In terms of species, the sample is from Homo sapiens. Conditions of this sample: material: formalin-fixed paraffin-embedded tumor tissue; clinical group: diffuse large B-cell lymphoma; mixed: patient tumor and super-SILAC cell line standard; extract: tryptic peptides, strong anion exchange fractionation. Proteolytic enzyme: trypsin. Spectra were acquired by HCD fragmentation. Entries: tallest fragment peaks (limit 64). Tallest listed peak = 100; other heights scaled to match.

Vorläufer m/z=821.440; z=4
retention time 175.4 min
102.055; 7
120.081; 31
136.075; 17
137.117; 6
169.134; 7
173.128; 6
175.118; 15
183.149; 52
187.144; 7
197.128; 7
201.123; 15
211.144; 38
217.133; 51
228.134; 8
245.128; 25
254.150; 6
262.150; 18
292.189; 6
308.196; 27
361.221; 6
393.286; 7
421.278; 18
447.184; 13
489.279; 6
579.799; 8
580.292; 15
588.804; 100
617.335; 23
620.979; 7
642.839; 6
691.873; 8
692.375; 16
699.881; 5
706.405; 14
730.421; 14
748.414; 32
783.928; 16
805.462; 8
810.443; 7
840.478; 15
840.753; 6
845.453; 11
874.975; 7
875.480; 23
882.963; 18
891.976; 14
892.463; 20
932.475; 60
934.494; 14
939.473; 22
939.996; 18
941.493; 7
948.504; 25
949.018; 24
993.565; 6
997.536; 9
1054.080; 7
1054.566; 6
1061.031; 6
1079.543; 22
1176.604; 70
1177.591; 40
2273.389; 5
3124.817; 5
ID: LPPLPSLTSQPHQVLASEPIPFSDLQQVSR as its M+1 isotope 0.50; else LPPLPSLTSQPHQ[Deamidated]VLASEPIPFSDLQQVSR 0.20; else LPPLPSLTSQ[Deamidated]PHQVLASEPIPFSDLQQVSR 0.20
Protein's organism: Homo sapiens
Neutral mass: 3281.731 Da (M+1 peak)
Fragment annotation for the first candidate:
102.055; 7 imm(E)
120.081; 31 imm(F)
136.075; 17 n/a
137.117; 6 n/a
169.134; 7 n/a
173.128; 6 int(SL-CO)
175.118; 15 y1
183.149; 52 a2
187.144; 7 n/a
197.128; 7 n/a
201.123; 15 int(SL)
211.144; 38 b2
217.133; 51 n/a
228.134; 8 int(QV)
245.128; 25 y2-NH3
254.150; 6 n/a
262.150; 18 y2
292.189; 6 n/a
308.196; 27 b3
361.221; 6 y3
393.286; 7 a4
421.278; 18 b4
447.184; 13 int(PFSD)
489.279; 6 y4
579.799; 8 y10-H2O++
580.292; 15 y10-NH3++
588.804; 100 y10++
617.335; 23 y5
620.979; 7 n/a
642.839; 6 n/a
691.873; 8 n/a
692.375; 16 n/a
699.881; 5 n/a
706.405; 14 n/a
730.421; 14 y6
748.414; 32 b14++
783.928; 16 n/a
805.462; 8 n/a
810.443; 7 n/a
840.478; 15 b16++
840.753; 6 n/a
845.453; 11 y7
874.975; 7 b17-H2O++
875.480; 23 b17-NH3++
882.963; 18 n/a
891.976; 14 n/a
892.463; 20 n/a
932.475; 60 y8
934.494; 14 y17-H2O++
939.473; 22 n/a
939.996; 18 b18-NH3++
941.493; 7 n/a
948.504; 25 b18++
949.018; 24 n/a
993.565; 6 n/a
997.536; 9 n/a
1054.080; 7 n/a
1054.566; 6 n/a
1061.031; 6 n/a
1079.543; 22 y9
1176.604; 70 y10
1177.591; 40 n/a
2273.389; 5 n/a
3124.817; 5 n/a